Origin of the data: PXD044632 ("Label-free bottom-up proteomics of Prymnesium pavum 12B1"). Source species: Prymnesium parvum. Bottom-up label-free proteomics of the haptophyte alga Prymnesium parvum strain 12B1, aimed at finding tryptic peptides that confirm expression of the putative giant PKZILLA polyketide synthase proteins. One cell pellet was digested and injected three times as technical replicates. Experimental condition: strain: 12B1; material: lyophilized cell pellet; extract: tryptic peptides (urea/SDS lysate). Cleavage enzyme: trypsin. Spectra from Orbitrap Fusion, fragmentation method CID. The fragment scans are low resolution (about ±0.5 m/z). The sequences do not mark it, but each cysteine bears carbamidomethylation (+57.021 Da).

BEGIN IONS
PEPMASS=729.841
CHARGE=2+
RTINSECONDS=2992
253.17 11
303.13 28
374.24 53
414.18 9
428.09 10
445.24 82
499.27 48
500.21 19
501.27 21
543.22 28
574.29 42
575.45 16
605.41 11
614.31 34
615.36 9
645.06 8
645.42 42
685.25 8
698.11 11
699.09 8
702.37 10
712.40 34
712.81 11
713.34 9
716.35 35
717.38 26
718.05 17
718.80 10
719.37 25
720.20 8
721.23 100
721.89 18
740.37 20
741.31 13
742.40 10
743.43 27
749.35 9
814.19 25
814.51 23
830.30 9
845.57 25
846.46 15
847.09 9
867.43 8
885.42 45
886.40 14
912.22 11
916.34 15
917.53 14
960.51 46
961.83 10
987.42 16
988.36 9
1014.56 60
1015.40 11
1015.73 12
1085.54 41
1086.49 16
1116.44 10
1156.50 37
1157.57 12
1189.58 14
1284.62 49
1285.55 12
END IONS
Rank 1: AAEAEAAEAAEAAQR
ID confidence: secure
Other candidates: nothing close
Elemental formula: C58H95N19O25; Matched intensity: 63%; Bonds covered: 11 of 14; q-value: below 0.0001; Protein: Uncharacterized protein (AB1Y20_002799, A0AB34JA02); Position in protein: 911-925; Measured neutral mass: 1457.667 Da
Interpreted peaks: 303.13 [y2], 374.24 [y3], 445.24 [y4], 543.22 [b6], 574.29 [y5], 575.45 [y5 isotope], 614.31 [b7], 615.36 [b7 isotope], 645.42 [y6], 716.35 [y7], 721.23 [precursor-H2O²⁺], 743.43 [b8], 814.51 [b9], 845.57 [y8], 846.46 [y8 isotope], 867.43 [b10-H2O], 885.42 [b10], 886.40 [b10 isotope], 916.34 [y9], 987.42 [y10], 988.36 [y10 isotope], 1014.56 [b11], 1015.40 [b11 isotope], 1085.54 [b12], 1086.49 [b12 isotope], 1116.44 [y11], 1156.50 [b13], 1157.57 [b13 isotope], 1284.62 [b14], 1285.55 [b14 isotope]